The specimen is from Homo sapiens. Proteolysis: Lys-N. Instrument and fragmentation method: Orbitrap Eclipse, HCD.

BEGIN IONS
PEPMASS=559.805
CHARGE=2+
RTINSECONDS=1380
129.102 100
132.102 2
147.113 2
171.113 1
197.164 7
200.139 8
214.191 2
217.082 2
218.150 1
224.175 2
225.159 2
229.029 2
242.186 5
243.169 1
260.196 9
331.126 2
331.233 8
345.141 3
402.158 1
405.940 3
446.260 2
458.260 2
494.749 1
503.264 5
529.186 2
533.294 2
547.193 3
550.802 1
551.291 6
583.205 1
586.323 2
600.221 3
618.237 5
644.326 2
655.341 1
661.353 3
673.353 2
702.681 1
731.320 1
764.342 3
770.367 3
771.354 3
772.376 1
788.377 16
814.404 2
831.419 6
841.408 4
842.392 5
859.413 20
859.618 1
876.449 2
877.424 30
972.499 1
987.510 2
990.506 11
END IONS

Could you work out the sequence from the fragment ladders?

The 2+ precursor ion, m/z 559.805, has neutral mass 1117.595 Da.

Series: y; read from: C-terminus; start: water plus a proton (19.018):
y1 132.102: +113.084 = L/I
y2 260.196: +128.094 = K
y3 331.233: +71.037 = A
y4 446.260: +115.027 = D
y5 533.294: +87.034 = S
y6 661.353: +128.059 = Q
y8 877.424: +216.071 = a gap (could be D + T, or E + S, in either order)
y9 990.506: +113.082 = L/I
How far from the last y ion to MH+? 128.10 = K

With a proton (1.007) as the starting point, the b ladder from the N-terminus reads:
b2 242.186: +241.179 = a gap (could be K + L/I, in either order)
b4 458.260: +216.074 = a gap (could be D + T, or E + S, in either order)
b5 586.323: +128.063 = Q
b6 673.353: +87.030 = S
b7 788.377: +115.024 = D
b8 859.413: +71.036 = A
b9 987.510: +128.097 = K
Spacing between the final b ion and MH+ minus water: 113.08 = L/I

These steps get as far as KL[gap 216.074]QSDAKL, leaving the gaps open. Each L may be isoleucine.

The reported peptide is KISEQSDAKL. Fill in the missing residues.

216.074: SE, 216.075 by calculation
Calculated mass 1117.598 Da; observed 1117.595 Da.

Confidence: secure
What each peak is:
- y1, 132.102
- y2, 260.196
- y3, 331.233
- y4, 446.260
- y5, 533.294
- y6, 661.353
- y8, 877.424
- y9, 990.506
- b2, 242.186
- b4, 458.260
- b5, 586.323
- b6, 673.353
- b7, 788.377
- b8, 859.413
- b9, 987.510
- y2-NH3, 243.169
- y6-NH3, 644.326
- y7-H2O, 772.376
- y9-H2O, 972.499
- b2-H2O, 224.175
- b2-NH3, 225.159
- b6-H2O, 655.341
- b7-H2O, 770.367
- b7-NH3, 771.354
- b8-H2O, 841.408
- b8-NH3, 842.392
- a2, 214.191
- a8, 831.419
- p-H2O^2, 550.802
- p-NH3^2, 551.291
- internal AK, 200.139
- internal SE, 217.082
- internal QSD, 331.126
- internal SEQ, 345.141